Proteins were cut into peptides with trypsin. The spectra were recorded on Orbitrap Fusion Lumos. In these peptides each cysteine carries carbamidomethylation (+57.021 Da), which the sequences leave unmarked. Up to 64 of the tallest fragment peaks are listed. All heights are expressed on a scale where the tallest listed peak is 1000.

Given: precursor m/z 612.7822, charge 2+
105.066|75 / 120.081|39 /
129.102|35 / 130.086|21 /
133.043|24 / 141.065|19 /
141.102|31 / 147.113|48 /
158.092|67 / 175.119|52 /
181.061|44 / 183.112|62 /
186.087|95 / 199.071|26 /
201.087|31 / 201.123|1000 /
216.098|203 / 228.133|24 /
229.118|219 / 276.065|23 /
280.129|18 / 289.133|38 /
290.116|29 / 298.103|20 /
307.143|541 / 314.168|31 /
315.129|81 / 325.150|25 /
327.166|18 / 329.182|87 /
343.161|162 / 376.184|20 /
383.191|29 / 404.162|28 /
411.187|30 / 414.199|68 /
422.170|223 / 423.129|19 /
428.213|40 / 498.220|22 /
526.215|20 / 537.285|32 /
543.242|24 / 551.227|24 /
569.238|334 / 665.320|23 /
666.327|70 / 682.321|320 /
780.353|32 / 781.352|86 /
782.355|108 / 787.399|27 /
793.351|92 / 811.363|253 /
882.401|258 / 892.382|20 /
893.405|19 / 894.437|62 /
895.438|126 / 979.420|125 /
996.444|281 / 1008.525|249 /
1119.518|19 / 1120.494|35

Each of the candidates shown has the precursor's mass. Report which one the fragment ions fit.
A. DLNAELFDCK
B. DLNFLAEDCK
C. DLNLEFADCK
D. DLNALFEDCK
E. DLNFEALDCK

Answer A: DLNAELFDCK.

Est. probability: 0.99
Peak annotations: 120.081: Imm-F; 129.102: y1-H2O; 130.086: y1-NH3; 133.043: Imm-C(cam); 147.113: y1; 158.092: int(NA-CO); 186.087: int(NA); 201.087: int(AE); 201.123: a2; 228.133: int(LN); 229.118: b2; 276.065: int(DC); 289.133: y2-H2O; 290.116: y2-NH3; 307.143: y2; 314.168: int(AEL); 315.129: int(NAE); 325.150: b3-H2O; 343.161: b3; 376.184: int(LFD); 404.162: y3-H2O; 414.199: b4; 422.170: y3; 423.129: int(FDC); 428.213: int(LNAE); 526.215: b5-NH3; 543.242: b5; 551.227: y4-H2O; 569.238: y4; 682.321: y5; 793.351: y6-H2O; 811.363: y6; 882.401: y7; 979.420: y8-NH3; 996.444: y8